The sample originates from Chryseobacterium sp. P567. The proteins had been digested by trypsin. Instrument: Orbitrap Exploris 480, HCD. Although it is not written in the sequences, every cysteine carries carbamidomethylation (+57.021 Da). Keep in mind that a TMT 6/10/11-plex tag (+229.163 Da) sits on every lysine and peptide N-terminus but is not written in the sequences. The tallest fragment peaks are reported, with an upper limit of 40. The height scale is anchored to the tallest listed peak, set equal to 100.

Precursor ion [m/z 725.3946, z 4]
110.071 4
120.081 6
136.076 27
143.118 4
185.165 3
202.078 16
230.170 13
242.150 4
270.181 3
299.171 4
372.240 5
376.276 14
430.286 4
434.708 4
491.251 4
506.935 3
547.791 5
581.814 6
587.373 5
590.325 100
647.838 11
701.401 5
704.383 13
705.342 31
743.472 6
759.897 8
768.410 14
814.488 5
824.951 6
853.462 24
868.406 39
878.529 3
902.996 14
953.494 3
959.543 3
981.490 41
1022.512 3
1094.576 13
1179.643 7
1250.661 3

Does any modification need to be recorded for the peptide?
None to report.

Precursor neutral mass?
By the relation M = (m/z − 1.00728) × 4, M is 2897.549 Da.

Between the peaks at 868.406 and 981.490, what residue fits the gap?
Between the peaks lies a gap of 113.084, matching leucine or isoleucine (L/I), for which the residue mass is 113.084.

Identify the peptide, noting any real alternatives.
TVCDYLIVGLQIDPSHDRPNK
How sure: confident
Also possible: none

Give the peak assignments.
{"376.28": "y1", "587.37": "y3", "743.47": "y4", "372.24": "y4++", "1179.64": "y8", "647.84": "y9++", "704.38": "y10++", "768.41": "y11++", "824.95": "y12++", "853.46": "y13++", "903.00": "y14++", "959.54": "y15++", "430.29": "b2", "705.34": "b4", "868.41": "b5", "981.49": "b6", "1094.58": "b7", "1250.66": "b9", "581.81": "y8-NH3++", "759.90": "y11-NH3++", "953.49": "a6", "242.15": "int LQ", "270.18": "int IVG", "299.17": "int GLQ", "110.07": "imm H", "136.08": "imm Y", "230.17": "cleaved tag"}

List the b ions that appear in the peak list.
b2, b4, b5, b6, b7 and b9.

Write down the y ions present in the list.
y1, y3, y4, y8, y9, y10, y11, y12, y13, y14 and y15.

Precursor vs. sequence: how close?
Calc. m/z 725.3942, error +0.6 ppm.

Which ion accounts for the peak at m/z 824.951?
The peak at m/z 824.951 is assigned to y12++, which represents the last 12 residues (LQIDPSHDRPNK), charge 2+.